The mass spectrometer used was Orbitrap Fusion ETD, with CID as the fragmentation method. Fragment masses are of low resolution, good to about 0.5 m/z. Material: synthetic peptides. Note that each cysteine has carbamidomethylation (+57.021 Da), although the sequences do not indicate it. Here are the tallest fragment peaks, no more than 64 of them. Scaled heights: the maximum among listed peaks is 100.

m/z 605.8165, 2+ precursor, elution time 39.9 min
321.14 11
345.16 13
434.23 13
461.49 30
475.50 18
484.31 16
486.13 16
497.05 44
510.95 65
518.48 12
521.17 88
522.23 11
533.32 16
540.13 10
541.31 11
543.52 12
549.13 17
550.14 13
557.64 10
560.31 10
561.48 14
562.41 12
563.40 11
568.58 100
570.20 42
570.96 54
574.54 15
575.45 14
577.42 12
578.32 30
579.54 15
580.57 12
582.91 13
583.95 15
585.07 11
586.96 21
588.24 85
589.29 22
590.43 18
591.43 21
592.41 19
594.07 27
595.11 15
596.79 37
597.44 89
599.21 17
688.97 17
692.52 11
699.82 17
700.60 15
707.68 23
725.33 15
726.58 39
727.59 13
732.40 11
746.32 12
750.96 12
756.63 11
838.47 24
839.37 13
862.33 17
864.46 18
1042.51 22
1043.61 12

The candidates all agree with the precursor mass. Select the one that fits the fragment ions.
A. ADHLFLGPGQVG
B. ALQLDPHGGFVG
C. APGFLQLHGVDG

Option C. Ion types: b and y; matched: 4 for A, 4 for B and 13 for C.

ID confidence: almost certain, 99%
Fragment ions: y5 484.31 | y7 725.33 | y8 838.47 | y10 1042.51 | y11(2+) 570.20 | b5 486.13 | b8 864.46 | b9(2+) 461.49 | b10(2+) 510.95 | b11(2+) 568.58 | a4 345.16 | precursor-18(2+) 596.79 | y8 iso1 839.37 | y10 iso1 1043.61